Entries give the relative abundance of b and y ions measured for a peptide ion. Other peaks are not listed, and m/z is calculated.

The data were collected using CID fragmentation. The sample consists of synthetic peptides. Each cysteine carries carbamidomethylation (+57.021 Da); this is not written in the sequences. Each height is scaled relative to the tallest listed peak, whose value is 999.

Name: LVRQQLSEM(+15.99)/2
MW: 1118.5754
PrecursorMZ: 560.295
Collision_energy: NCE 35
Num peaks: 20
166.053 174 y1
213.160 101 b2
295.096 101 y2
313.193 29 b5++
369.261 130 b3
369.735 14 b6++
382.128 463 y3
413.251 29 b7++
454.219 43 y7++
477.772 217 b8++
495.212 217 y4
497.319 101 b4
503.753 101 y8++
623.271 58 y5
625.378 319 b5
738.462 999 b6
751.329 87 y6
825.494 333 b7
907.430 188 y7
954.537 666 b8

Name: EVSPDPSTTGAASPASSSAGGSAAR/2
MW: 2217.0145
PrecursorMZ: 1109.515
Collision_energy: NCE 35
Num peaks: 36
404.225 20 y4
461.247 20 y5
509.749 30 y12++
518.268 80 y6
528.230 20 b5
589.305 30 y7
676.337 70 y8
712.315 20 b7
763.369 90 y9
797.377 10 y19++
813.362 30 b8
845.903 689 y20++
850.401 130 y10
903.417 20 y21++
914.410 60 b9
921.438 70 y11
951.943 999 y22++
971.432 20 b10
995.459 939 y23++
1018.491 809 y12
1042.469 80 b11
1044.993 20 y24++
1176.560 260 y14
1200.538 180 b13
1247.597 80 y15
1304.619 240 y16
1368.628 30 b15
1405.667 120 y17
1455.660 20 b16
1506.714 80 y18
1542.692 10 b17
1593.746 10 y19
1629.724 10 b18
1690.799 140 y20
1700.761 20 b19
1902.879 20 y22

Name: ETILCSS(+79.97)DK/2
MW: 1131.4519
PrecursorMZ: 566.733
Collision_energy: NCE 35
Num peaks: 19
231.098 50 b2
258.589 40 y4++
262.140 80 y2
338.604 70 y5++
344.182 70 b3
395.146 90 y6++
429.138 250 y3
451.688 240 y7++
457.266 130 b4
502.212 190 y8++
516.170 949 y4
617.296 70 b5
676.201 999 y5
704.328 20 b6
789.285 999 y6
871.327 30 b7
902.369 150 y7
986.354 70 b8
1003.417 50 y8

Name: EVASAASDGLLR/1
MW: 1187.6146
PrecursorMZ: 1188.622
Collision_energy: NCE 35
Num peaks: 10
458.309 999 y4
529.262 10 b6
573.336 30 y5
731.405 40 y7
788.342 30 b9
802.442 30 y8
889.474 40 y9
901.426 30 b10
960.511 30 y10
1059.579 250 y11

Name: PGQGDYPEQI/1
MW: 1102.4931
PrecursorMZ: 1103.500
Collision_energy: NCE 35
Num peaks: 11
340.162 50 b4
455.188 160 b5
486.256 310 y4
618.252 709 b6
649.319 999 y5
764.346 20 y6
821.368 40 y7
844.347 370 b8
949.426 120 y8
972.406 729 b9
1006.448 130 y9

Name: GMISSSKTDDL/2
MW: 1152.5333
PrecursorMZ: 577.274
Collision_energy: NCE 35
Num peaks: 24
189.069 90 b2
247.129 60 y2
302.153 180 b3
346.176 10 b7++
362.156 30 y3
383.185 10 y7++
389.185 160 b4
426.701 20 y8++
454.213 40 b9++
463.203 160 y4
476.217 110 b5
483.243 380 y9++
511.727 599 b10++
548.763 120 y10++
563.249 120 b6
591.298 120 y5
678.330 270 y6
691.344 80 b7
765.362 380 y7
792.392 70 b8
852.395 999 y8
907.419 130 b9
965.479 220 y9
1022.446 190 b10

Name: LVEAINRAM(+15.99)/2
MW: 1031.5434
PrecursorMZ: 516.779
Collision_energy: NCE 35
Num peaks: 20
166.053 100 y1
213.160 310 b2
237.090 170 y2
310.663 40 y5++
342.202 160 b3
393.191 190 y3
398.737 20 b7++
410.703 260 y7++
413.239 300 b4
434.256 40 b8++
460.237 80 y8++
507.234 629 y4
526.324 170 b5
620.318 440 y5
640.366 90 b6
691.356 480 y6
796.468 300 b7
820.398 999 y7
867.505 380 b8
919.467 10 y8

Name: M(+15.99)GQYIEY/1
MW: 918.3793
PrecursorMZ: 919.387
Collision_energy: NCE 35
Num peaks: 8
311.124 30 y2
333.123 200 b3
424.208 60 y3
496.186 390 b4
587.271 60 y4
609.270 939 b5
715.330 30 y5
738.313 999 b6

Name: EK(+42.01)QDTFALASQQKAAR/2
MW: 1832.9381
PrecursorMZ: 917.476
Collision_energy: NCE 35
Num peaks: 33
300.155 40 b2
317.193 80 y3
428.214 40 b3
445.288 80 y4
543.241 60 b4
573.347 140 y5
595.836 30 y11++
644.289 30 b5
646.359 130 y12++
701.405 180 y6
703.873 80 y13++
759.383 100 b13++
767.902 200 y14++
788.437 719 y7
791.357 50 b6
830.420 10 b15++
852.955 220 y15++
859.474 999 y8
862.394 100 b7
972.559 519 y9
975.478 120 b8
1043.596 639 y10
1046.515 90 b9
1133.547 20 b10
1190.664 370 y11
1261.606 10 b11
1291.712 350 y12
1389.664 40 b12
1406.739 230 y13
1517.759 30 b13
1534.797 90 y14
1588.797 50 b14
1659.834 70 b15

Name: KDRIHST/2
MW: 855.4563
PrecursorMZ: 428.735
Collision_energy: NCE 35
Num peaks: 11
207.098 130 y2
244.129 109 b2
307.174 43 y5++
325.690 695 b5++
344.156 87 y3
369.206 999 b6++
400.230 87 b3
513.314 87 b4
613.342 326 y5
650.373 282 b5
728.369 152 y6

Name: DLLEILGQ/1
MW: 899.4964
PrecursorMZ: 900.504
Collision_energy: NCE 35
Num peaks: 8
342.202 50 b3
430.266 100 y4
471.245 270 b4
559.309 60 y5
584.329 719 b5
672.393 90 y6
697.413 999 b6
754.435 839 b7